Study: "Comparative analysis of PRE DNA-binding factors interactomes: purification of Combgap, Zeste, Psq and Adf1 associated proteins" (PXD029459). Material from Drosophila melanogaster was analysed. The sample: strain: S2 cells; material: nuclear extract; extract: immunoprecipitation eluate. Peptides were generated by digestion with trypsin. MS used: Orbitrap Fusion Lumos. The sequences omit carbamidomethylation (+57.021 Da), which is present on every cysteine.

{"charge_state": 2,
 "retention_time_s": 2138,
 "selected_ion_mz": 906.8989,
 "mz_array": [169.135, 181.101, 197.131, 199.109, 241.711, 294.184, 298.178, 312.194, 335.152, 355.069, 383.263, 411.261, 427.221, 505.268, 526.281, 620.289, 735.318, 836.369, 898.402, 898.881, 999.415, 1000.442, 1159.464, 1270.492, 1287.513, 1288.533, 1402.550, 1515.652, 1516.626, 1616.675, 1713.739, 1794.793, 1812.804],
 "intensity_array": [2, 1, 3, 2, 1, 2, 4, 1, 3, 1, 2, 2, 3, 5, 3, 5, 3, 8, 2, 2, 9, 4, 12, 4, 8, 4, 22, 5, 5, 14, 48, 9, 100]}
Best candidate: VPTIDQCYTDDAVCR
Estimated confidence: 0.99
PTMs: only the fixed ones
Theoretical neutral mass: 1811.7818 Da
Precursor error: +0.8 ppm
Explained intensity: 90%
Bond coverage: 12 of 14
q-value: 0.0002
Residues whose order the peaks leave open: A12-V13, C14-R15
What each peak is:
  335.152 y2
  505.268 y4
  620.289 y5
  735.318 y6
  836.369 y7
  999.415 y8
  1159.464 y9
  1287.513 y10
  1402.550 y11
  1515.652 y12
  1616.675 y13
  1713.739 y14
  197.131 b2
  298.178 b3
  411.261 b4
  526.281 b5
  1270.492 y10-17
  169.135 a2
  898.402 p-17(2+)
  1812.804 p
  181.101 PT-18 internal
  199.109 PT internal
  294.184 PTI-18 internal
  312.194 PTI internal
  427.221 PTID internal